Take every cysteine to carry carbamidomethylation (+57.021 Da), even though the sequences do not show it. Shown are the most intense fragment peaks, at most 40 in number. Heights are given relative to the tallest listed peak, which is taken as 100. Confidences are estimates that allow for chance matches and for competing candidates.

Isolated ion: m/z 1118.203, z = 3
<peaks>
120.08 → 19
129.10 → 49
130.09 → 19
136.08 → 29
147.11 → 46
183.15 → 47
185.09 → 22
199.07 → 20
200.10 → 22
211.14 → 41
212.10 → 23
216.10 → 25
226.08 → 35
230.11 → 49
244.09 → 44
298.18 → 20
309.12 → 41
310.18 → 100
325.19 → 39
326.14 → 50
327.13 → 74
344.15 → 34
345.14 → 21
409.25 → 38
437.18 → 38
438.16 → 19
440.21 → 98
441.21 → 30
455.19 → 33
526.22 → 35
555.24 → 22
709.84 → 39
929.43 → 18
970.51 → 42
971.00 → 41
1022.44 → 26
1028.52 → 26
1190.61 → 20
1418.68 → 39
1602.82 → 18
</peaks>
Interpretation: ENTQASVEDPLNDPSLVCIRSDFNEIVYK
Certainty: uncertain, 60%
Observed mass: 3351.587 Da
What each peak is:
120.08  immonium F
129.10  y1-H2O
130.09  y1-NH3
136.08  immonium Y
147.11  y1
216.10  a2
226.08  b2-H2O
244.09  b2
298.18  internal PSL
310.18  y2
325.19  internal PLN
327.13  b3-H2O
344.15  internal NTQ
345.14  b3
409.25  y3
440.21  internal DPLN
455.19  b4-H2O
526.22  b5-H2O

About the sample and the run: Sample conditions: run type: standard. Fragmentation | HCD. No biological sample was used; the peptides were synthesised.